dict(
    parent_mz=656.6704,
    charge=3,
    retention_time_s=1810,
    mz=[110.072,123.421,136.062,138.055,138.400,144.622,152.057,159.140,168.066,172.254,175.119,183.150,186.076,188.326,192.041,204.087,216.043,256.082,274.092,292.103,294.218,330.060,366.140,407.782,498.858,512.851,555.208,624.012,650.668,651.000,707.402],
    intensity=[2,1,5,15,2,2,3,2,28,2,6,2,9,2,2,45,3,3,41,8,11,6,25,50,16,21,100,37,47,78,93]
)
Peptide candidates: {"(+229.16)-K(+229.16)INPIC(+57.02)NDHY(+79.97)R": "95%"}
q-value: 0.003
From protein: Lymphokine-activated killer T-cell-originated protein kinase (PBK, Q96KB5)
Stretches of unproven order: I2-N3, P4-I5, C6-D8, H9-Y10
Marked peaks:
175.119,y1 +R
555.208,y3 +HY(+79.97)
294.218,b1^2+ +(+229.16)-K(+229.16)
407.782,b3^2+ +IN
512.851,b5^2+ +PI
707.402,b8^2+ +C(+57.02)ND
624.012,parent-98^3+
650.668,parent-18^3+
651.000,parent-17^3+
110.072,imm. H
216.043,imm. Y(ph)

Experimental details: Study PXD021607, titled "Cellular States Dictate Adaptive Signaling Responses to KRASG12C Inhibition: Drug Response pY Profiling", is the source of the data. The sample was sourced from Homo sapiens. The study asks how KRAS G12C mutant lung cancer cell lines adapt their signaling after short-term treatment with the covalent KRAS G12C inhibitor ARS-1620. Phosphotyrosine peptides from untreated and treated cell lines were enriched, TMT-multiplexed and profiled to compare signaling between epithelial and mesenchymal subtypes. Experimental condition: material: KRAS G12C lung cancer cell lines; genotype: KRAS G12C; extract: phosphotyrosine peptide enrichment (anti-pY-1000 and IMAC). Proteins were digested with trypsin. What were the spectra measured on? Q Exactive.